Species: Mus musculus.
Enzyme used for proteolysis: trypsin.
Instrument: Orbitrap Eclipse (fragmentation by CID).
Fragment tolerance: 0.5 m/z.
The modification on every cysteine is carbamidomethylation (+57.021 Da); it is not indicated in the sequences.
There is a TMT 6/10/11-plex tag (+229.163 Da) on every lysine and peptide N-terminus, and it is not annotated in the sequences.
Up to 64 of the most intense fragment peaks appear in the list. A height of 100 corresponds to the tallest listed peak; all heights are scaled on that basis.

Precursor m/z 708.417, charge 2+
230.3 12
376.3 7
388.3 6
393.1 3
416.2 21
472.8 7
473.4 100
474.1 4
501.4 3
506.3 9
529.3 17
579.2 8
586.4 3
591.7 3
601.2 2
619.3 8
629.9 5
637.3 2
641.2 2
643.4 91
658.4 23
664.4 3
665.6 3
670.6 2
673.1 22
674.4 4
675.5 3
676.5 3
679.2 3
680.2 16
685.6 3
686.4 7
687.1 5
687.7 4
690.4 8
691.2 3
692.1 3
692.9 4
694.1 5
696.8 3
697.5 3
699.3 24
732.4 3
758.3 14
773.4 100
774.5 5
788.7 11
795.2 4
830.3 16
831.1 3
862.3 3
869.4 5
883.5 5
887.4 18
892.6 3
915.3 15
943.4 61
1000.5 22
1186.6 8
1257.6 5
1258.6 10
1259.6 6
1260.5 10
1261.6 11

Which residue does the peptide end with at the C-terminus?
Lysine [K].

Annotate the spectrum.
ion	m/z
y1 +K	376.3
y2 +P	473.4
y3 +I	586.4
y4 +G	643.4
y5 +D	758.3
y6 +E	887.4
y7 +I	1000.5
b1 +W	416.2
b2 +I	529.3
b3 +E	658.4
b4 +D	773.4
b5 +G	830.3
b6 +I	943.4
y6-H2O	869.4
a1	388.3
a2	501.4
precursor-H2O²⁺	699.3
b4 isotope	774.5
b5 isotope	831.1

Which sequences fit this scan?
WIEDGIPK - 99%

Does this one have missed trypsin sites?
No site was missed.

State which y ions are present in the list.
y1, y2, y3, y4, y5, y6 and y7.